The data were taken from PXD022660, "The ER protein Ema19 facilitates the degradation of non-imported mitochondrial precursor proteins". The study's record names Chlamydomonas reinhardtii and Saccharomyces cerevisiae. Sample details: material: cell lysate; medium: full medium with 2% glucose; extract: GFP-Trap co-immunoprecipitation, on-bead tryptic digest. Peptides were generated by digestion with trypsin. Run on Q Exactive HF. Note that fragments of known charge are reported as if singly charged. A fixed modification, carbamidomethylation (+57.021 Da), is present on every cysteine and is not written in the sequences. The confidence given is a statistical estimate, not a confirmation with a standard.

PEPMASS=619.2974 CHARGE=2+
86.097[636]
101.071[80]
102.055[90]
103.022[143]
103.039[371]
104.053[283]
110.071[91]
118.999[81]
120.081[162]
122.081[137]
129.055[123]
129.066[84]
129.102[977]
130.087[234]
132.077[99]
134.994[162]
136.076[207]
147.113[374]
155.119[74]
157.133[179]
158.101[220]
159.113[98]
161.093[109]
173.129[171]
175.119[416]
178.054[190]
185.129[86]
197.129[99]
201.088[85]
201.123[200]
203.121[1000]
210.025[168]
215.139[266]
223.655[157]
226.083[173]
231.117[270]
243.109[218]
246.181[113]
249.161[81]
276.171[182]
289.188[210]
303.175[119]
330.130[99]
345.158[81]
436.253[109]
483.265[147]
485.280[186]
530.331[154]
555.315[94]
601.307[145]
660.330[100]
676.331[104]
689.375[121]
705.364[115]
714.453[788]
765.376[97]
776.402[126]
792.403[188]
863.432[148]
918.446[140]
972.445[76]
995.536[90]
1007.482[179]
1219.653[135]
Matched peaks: 161.093 -> y2, 289.188 -> y3, 436.253 -> y4, 765.376 -> y7, 1007.482 -> y9, 231.117 -> b2, 345.158 -> b3, 676.331 -> y6-H2O, 203.121 -> a2, 330.130 -> int. AEE, 101.071 -> Imm-Q, 102.055 -> Imm-E, 104.053 -> Imm-M, 120.081 -> Imm-F
ID: MVNQAEEFKAA
Assignment confidence: high, 85%
Elemental formula: C53H84N14O18S | Calculated mass: 1236.5809 Da | Mass error: -0.5 ppm | Backbone bonds with an ion: 6 of 10 | Precursor neutral mass: 1236.580 Da | Order not shown by the fragments: M1-V2, A5-E7